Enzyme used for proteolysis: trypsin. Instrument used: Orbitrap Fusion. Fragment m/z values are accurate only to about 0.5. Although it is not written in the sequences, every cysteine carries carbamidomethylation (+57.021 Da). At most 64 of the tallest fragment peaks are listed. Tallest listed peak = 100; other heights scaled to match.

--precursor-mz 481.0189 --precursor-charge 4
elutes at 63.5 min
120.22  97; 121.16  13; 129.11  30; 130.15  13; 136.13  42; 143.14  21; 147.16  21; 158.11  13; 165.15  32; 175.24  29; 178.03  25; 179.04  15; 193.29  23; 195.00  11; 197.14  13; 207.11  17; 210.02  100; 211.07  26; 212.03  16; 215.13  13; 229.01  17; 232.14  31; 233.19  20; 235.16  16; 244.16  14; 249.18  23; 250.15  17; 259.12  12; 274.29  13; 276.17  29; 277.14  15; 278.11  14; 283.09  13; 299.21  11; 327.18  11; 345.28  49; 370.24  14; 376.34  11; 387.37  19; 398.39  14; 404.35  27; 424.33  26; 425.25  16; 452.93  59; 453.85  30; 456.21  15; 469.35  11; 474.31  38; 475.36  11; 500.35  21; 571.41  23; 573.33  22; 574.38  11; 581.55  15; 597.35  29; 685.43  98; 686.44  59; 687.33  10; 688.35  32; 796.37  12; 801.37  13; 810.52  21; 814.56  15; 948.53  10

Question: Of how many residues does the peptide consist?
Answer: The peptide is 17 residues long.

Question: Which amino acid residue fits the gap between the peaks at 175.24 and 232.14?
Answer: With a residue mass of 57.02, glycine (G) matches the gap of 56.90.

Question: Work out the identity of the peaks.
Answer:
  120.22 imm F
  345.28 y3
  136.13 imm Y
  474.31 y4
  688.35 y6
  232.14 y2
  129.11 b2²⁺
  175.24 y1
  597.35 b6
  573.33 y5
  810.52 b8
  235.16 b4²⁺
  456.21 y4-H2O
  370.24 b3
  215.13 y2-NH3
  801.37 y7
  158.11 y1-NH3
  475.36 y4 isotope
  299.21 b6²⁺
  469.35 b4
  327.18 y3-H2O
  948.53 y8

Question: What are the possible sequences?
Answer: KQIVAGVNYFLDVELGR (confident, 99%)

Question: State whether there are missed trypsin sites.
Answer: After K1; 1 in total.

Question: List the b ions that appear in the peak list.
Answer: b2, b3, b4, b6 and b8.

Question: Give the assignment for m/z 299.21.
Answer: m/z 299.21: b6²⁺, the first 6 residues (KQIVAG), charge 2+.